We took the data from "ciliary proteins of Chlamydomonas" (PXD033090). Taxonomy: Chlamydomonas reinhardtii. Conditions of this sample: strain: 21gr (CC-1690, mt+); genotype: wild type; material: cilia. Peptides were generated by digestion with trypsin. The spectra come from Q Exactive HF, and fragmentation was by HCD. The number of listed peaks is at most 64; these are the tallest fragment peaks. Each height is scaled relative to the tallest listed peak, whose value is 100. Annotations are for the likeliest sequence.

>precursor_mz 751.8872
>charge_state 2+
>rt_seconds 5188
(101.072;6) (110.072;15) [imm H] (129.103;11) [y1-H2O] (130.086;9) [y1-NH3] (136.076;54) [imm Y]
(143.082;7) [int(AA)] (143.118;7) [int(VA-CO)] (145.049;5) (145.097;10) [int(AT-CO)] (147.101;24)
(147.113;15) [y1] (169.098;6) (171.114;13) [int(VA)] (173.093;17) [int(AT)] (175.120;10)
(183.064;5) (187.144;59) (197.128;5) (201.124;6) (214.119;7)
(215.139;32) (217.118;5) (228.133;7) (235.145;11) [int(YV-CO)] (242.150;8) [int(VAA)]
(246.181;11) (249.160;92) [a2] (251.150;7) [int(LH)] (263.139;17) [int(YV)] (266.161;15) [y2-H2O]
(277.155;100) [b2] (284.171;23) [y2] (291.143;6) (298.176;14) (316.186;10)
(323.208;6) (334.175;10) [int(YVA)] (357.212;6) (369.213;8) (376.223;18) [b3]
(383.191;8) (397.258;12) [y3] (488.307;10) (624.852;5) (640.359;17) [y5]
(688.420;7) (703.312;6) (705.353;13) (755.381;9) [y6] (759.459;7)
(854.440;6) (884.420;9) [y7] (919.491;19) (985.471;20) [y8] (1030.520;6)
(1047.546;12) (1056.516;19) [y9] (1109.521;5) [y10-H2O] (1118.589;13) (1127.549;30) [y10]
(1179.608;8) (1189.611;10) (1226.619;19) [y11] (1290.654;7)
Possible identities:
#1 IYVAATEDGWLHK [99%]
Modifications: none; Calculated mass: 1501.7565 Da; Mass error: +2.2 ppm; Bonds covered: 10 of 12; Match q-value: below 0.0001; Protein: Dynein axonemal intermediate chain 4 (BOP5, Q5XPS1); Residues: 876-888; Species: Chlamydomonas reinhardtii; Neutral mass: 1501.760 Da; Stretches of unproven order: I1-Y2, G9-W10